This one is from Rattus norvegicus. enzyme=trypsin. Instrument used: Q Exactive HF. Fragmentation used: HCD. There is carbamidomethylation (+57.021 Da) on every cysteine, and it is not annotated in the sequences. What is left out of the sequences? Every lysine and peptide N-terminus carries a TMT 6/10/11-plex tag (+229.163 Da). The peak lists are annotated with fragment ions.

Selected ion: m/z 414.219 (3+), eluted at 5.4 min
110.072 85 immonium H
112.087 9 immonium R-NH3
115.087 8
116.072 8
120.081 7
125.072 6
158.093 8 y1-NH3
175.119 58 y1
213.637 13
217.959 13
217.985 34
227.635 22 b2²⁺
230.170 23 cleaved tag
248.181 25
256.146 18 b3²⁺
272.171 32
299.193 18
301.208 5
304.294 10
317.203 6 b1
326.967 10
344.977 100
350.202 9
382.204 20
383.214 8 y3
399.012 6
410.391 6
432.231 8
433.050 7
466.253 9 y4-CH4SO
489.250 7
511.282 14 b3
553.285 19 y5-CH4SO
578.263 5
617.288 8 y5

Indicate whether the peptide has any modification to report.
Yes, oxidation on M6.

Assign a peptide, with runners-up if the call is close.
* SHGLSM(ox)AHR 0.98

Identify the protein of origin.
Integrator complex subunit 6 (Ints6, A0A8I6AP01), residues 490 to 498.